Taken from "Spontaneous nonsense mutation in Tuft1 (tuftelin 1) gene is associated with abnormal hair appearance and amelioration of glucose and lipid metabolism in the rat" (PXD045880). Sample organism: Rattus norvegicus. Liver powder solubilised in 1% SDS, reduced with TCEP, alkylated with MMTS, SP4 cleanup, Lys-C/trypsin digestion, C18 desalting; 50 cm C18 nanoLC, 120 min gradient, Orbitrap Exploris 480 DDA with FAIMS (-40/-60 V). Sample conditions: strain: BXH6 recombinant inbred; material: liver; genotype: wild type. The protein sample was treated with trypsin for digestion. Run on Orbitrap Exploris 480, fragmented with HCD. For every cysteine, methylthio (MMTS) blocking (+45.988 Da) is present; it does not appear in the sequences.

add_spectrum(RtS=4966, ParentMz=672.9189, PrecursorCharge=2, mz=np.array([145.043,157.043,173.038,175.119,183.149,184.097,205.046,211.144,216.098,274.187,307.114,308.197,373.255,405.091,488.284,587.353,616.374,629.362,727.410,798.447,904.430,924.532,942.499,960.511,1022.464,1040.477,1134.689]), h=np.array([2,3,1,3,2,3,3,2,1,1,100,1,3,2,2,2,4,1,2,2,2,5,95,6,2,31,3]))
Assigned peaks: {"183.149": "a2", "211.144": "b2", "308.197": "b3", "616.374": "y12++", "629.362": "y6", "1134.689": "y11"}
Ranked matches:
* LPPIPVVPVSAQK, 0.90
Mods: none | Elemental formula: C64H109N15O16 | Precursor error: +4.1 ppm | Share of listed intensity explained: 4% | Bond coverage: 4 of 12 | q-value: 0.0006 | From protein: Mitochondrial import receptor subunit TOM34 (Tomm34, Q3KRD5) | Protein positions: 144-156 | Organism: Rattus norvegicus | Residues whose order the peaks leave open: I4-V7, P8-K13